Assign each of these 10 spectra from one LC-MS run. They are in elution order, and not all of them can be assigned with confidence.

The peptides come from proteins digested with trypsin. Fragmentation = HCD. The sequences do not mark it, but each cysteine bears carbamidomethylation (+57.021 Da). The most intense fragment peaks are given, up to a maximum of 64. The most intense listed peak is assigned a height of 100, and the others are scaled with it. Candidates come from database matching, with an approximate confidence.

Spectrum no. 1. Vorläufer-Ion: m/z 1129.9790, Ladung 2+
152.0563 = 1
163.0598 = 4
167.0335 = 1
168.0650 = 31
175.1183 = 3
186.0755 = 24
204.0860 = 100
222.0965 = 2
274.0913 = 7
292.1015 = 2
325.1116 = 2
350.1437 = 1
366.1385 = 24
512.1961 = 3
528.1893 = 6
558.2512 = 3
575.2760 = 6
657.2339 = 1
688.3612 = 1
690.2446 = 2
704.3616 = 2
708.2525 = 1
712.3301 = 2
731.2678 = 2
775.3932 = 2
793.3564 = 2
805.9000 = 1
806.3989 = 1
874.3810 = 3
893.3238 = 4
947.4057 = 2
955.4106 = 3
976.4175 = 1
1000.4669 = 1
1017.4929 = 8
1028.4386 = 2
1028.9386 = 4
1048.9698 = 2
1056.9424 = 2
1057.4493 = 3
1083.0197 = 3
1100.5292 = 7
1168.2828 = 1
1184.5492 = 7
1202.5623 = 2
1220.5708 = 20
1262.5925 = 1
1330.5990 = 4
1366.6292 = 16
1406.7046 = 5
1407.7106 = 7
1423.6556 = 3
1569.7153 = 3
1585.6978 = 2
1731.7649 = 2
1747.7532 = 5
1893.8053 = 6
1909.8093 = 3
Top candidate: NQSLPSSER with an N-glycan of about 1241 Da, composition not settled [very likely]
Ions assigned: [(168.0650, "ox HexNAc-2H2O"), (175.1183, "y1"), (186.0755, "ox HexNAc-H2O"), (204.0860, "ox HexNAc"), (366.1385, "ox HexHexNAc"), (512.1961, "ox HexHexNAcFuc"), (528.1893, "ox Hex2HexNAc"), (558.2512, "y5-NH3"), (575.2760, "y5"), (688.3612, "y6"), (712.3301, "Y2++"), (775.3932, "y7"), (793.3564, "Y3++"), (874.3810, "Y4++"), (955.4106, "Y5++"), (1017.4929, "Y0"), (1220.5708, "Y1"), (1366.6292, "Y1+Fuc"), (1423.6556, "Y2"), (1569.7153, "Y2+Fuc"), (1585.6978, "Y3"), (1747.7532, "Y4"), (1909.8093, "Y5")]

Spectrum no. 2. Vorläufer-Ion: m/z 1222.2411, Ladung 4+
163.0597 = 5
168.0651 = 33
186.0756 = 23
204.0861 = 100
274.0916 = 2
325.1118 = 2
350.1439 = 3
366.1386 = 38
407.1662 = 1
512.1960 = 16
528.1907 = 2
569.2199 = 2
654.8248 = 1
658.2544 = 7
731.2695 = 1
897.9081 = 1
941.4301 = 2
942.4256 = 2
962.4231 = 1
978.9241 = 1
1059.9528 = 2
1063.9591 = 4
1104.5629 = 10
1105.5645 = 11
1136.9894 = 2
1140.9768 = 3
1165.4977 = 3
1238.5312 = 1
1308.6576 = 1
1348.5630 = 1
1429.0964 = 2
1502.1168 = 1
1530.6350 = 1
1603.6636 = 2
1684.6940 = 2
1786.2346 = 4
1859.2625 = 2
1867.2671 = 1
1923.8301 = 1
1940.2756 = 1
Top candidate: no reliable match

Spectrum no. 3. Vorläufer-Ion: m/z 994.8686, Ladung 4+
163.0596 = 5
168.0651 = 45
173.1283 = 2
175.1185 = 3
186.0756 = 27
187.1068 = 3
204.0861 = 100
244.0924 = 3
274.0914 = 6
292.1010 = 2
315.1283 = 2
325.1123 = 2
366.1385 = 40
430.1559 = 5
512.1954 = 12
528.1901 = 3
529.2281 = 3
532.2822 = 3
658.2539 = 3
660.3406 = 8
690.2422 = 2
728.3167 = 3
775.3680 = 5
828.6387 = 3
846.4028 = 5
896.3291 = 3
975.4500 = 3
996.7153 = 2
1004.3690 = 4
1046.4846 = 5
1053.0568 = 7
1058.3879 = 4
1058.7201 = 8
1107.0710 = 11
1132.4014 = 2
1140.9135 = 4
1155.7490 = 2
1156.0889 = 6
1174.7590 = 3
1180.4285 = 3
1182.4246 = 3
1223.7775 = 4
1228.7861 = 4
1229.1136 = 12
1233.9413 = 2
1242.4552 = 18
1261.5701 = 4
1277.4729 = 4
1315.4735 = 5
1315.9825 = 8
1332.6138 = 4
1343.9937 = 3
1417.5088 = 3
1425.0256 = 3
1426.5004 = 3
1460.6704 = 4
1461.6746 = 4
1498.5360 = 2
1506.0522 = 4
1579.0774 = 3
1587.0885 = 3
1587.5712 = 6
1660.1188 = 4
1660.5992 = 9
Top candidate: no peptide assigned

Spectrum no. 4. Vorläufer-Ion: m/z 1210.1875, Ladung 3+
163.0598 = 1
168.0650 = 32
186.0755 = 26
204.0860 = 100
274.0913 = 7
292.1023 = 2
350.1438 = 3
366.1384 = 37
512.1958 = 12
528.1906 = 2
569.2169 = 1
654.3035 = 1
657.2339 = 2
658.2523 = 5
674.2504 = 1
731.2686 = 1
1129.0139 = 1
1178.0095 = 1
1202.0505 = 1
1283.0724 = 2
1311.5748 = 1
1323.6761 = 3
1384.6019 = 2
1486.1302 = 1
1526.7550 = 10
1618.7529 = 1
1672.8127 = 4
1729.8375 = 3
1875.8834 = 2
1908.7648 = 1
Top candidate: no confident match

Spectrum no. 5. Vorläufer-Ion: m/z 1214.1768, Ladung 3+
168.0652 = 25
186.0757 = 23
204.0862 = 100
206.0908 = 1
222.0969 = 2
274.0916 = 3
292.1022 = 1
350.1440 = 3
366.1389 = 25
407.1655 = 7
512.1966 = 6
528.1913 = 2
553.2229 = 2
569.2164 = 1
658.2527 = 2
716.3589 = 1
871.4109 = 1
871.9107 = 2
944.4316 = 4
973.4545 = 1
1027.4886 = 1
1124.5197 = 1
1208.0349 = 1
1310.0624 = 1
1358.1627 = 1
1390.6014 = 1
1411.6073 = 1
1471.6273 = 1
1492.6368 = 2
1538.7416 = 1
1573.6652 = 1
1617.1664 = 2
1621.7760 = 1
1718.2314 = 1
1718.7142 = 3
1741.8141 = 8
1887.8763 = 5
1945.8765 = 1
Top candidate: none found

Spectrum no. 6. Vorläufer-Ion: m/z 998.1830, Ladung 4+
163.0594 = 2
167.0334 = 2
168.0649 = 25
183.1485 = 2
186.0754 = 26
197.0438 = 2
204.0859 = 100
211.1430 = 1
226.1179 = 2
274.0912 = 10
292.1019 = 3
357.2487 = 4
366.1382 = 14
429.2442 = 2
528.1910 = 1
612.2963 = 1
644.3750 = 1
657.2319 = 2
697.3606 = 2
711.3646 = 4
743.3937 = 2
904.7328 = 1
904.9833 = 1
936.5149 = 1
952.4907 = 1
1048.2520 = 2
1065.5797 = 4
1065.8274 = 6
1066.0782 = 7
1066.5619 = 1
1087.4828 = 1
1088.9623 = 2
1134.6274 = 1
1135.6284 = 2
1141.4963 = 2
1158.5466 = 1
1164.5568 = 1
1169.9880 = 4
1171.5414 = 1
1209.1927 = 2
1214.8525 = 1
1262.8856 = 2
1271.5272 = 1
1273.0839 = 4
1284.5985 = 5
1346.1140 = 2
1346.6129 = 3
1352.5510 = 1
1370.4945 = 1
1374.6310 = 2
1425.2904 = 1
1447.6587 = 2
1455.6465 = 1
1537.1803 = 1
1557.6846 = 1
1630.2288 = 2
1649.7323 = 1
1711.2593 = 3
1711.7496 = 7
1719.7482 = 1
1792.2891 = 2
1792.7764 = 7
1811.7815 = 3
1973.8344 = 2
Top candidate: unidentified

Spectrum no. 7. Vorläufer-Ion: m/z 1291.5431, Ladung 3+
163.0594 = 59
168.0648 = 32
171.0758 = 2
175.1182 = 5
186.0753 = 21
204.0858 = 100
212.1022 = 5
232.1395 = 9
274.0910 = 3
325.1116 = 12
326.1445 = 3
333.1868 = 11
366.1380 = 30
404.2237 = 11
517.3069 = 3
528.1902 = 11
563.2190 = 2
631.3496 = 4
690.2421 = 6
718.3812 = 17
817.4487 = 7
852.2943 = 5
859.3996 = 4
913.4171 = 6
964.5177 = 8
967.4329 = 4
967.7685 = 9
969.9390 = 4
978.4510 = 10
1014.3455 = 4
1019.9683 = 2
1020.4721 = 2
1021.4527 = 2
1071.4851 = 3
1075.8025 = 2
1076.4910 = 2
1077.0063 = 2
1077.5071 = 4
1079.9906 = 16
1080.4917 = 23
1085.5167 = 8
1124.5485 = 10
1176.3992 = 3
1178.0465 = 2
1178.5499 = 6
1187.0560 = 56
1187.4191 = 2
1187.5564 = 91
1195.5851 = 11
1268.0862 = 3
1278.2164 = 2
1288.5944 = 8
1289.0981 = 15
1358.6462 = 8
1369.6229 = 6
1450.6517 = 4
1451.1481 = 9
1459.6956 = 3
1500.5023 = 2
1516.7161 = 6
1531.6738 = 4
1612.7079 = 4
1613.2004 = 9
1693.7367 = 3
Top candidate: ITPNNNGTYACFVSNLATGR plus an N-glycan near 1703 Da; its composition is open [very likely]
Ions assigned: [(168.0648, "ox HexNAc-2H2O"), (175.1182, "y1"), (186.0753, "ox HexNAc-H2O"), (204.0858, "ox HexNAc"), (212.1022, "int(PN)"), (232.1395, "y2"), (326.1445, "int(PNN)"), (333.1868, "y3"), (366.1380, "ox HexHexNAc"), (404.2237, "y4"), (517.3069, "y5"), (528.1902, "ox Hex2HexNAc"), (631.3496, "y6"), (718.3812, "y7"), (817.4487, "y8"), (859.3996, "Y2+++"), (913.4171, "Y3+++"), (964.5177, "y9"), (967.4329, "Y4+++"), (967.7685, "Y4+++ isotope"), (969.9390, "y18-NH3++"), (978.4510, "y18++"), (1019.9683, "y19-H2O++"), (1020.4721, "y19-H2O++ isotope"), (1021.4527, "Y5+++"), (1085.5167, "Y0++"), (1124.5485, "y10"), (1178.5499, "y11-NH3"), (1187.0560, "Y1++"), (1187.5564, "Y1++ isotope"), (1195.5851, "y11"), (1288.5944, "Y2++"), (1289.0981, "Y2++ isotope"), (1358.6462, "y12"), (1369.6229, "Y3++"), (1450.6517, "Y4++"), (1451.1481, "Y4++ isotope"), (1459.6956, "y13"), (1516.7161, "y14"), (1531.6738, "Y5++")]

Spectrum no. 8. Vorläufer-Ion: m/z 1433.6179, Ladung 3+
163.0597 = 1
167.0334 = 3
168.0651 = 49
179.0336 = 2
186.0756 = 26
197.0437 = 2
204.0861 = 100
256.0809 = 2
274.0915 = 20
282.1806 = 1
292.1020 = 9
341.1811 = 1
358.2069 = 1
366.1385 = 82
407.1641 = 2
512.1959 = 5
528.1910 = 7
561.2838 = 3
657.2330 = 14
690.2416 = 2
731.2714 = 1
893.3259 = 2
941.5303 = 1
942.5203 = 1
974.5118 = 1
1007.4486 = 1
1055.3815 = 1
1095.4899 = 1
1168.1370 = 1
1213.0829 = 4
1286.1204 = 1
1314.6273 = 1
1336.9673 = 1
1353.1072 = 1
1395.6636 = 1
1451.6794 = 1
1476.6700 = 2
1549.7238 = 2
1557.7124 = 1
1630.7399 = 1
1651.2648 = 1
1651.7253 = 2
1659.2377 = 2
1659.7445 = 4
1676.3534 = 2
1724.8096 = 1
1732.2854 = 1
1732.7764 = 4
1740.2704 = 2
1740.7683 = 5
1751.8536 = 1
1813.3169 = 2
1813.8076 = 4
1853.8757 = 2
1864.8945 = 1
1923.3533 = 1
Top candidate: VMYTTQGGGEAWGISVLNPNK with an N-glycan of about 2077 Da, composition not settled [very likely]
Ions assigned: [(168.0651, "ox HexNAc-2H2O"), (186.0756, "ox HexNAc-H2O"), (204.0861, "ox HexNAc"), (341.1811, "y3-NH3"), (358.2069, "y3"), (366.1385, "ox HexHexNAc"), (512.1959, "ox HexHexNAcFuc"), (528.1910, "ox Hex2HexNAc"), (941.5303, "y9"), (1095.4899, "b11"), (1213.0829, "Y1++"), (1286.1204, "Y1+Fuc++"), (1314.6273, "Y2++"), (1395.6636, "Y3++"), (1451.6794, "b14"), (1476.6700, "Y4++"), (1557.7124, "Y5++"), (1864.8945, "b18")]

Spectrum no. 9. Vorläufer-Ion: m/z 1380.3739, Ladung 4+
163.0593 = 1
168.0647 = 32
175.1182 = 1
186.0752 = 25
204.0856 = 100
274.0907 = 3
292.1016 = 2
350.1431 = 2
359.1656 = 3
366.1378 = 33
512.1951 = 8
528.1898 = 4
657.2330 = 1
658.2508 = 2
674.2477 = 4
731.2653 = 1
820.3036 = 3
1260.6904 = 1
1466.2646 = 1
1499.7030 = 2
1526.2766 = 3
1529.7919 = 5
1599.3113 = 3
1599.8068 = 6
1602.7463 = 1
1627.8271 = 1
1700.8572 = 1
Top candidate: unidentified

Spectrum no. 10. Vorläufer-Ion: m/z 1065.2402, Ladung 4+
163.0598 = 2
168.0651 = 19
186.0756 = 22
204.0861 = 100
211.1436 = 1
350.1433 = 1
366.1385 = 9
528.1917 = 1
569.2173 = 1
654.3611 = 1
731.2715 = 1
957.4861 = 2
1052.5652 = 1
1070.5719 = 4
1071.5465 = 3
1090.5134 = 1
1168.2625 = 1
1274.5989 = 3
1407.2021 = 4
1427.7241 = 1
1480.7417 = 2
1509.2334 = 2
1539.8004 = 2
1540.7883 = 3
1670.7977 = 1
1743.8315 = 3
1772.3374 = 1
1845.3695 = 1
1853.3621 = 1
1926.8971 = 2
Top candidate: no peptide assigned